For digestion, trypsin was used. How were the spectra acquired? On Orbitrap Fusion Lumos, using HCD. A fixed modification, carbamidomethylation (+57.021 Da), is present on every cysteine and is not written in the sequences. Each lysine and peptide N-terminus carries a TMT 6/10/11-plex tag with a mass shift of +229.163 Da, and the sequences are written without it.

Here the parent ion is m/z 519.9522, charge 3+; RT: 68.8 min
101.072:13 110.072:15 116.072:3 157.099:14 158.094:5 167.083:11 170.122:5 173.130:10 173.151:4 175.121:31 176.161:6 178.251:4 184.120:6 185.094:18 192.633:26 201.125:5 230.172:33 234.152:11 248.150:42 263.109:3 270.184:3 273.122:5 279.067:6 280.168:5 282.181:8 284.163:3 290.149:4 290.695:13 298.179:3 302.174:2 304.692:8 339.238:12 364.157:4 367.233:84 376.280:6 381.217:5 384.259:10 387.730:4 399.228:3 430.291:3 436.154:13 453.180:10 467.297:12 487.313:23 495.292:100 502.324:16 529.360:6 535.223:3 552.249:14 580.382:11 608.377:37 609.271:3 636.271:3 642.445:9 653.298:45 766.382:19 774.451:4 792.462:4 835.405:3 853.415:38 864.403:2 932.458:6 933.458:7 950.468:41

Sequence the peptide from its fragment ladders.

At charge 3+, a precursor m/z of 519.9522 gives a neutral mass of 1556.835 Da.

y series, C-terminal residue first, counted from water plus a proton (19.018):
y1 175.121: +156.103 = R
y2 290.149: +115.028 = D
y3 453.180: +163.031 = M(+31.99)
y4 552.249: +99.069 = V
y5 653.298: +101.049 = T
y6 766.382: +113.084 = L/I
y7 853.415: +87.033 = S
y8 950.468: +97.053 = P
Intact peptide (MH+) less the final y ion: 607.37 = an open gap

b ions, from the N-terminus, starting at a proton (1.007):
b1 367.233: +366.226 = H with the terminal +229.16
b2 495.292: +128.059 = Q
b3 608.377: +113.085 = L/I
b5 792.462: +184.085 = a gap that could be P + S

Record: peptide HQLPSITVM[Dioxidation]DR, matched; mass 1556.818 Da, calculated. Telling L from I takes more than these masses.

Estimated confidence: probable
Peak identities: 101.072 (Q immonium) | 110.072 (H immonium) | 157.099 (PS-CO internal) | 158.094 (y1-NH3) | 167.083 (PS-H2O internal) | 173.130 (SI-CO internal) | 175.121 (y1) | 184.120 (b1^2) | 185.094 (PS internal) | 201.125 (SI internal) | 230.172 (whole tag) | 248.150 (b2^2) | 263.109 (VM[Dioxidation] internal) | 273.122 (y2-NH3) | 279.067 (M[Dioxidation]D internal) | 280.168 (LPS-H2O internal) | 284.163 (SIT-H2O internal) | 290.149 (y2) | 298.179 (LPS internal) | 302.174 (SIT internal) | 304.692 (b3^2) | 339.238 (a1) | 364.157 (TVM[Dioxidation] internal) | 367.233 (b1) | 387.730 (b5-H2O^2) | 399.228 (PSIT internal) | 436.154 (y3-NH3) | 453.180 (y3) | 467.297 (a2) | 495.292 (b2) | 535.223 (y4-NH3) | 552.249 (y4) | 580.382 (a3) | 608.377 (b3) | 636.271 (y5-NH3) | 653.298 (y5) | 766.382 (y6) | 774.451 (b5-H2O) | 792.462 (b5) | 835.405 (y7-H2O) | 853.415 (y7) | 932.458 (y8-H2O) | 933.458 (y8-H2O+i) | 950.468 (y8)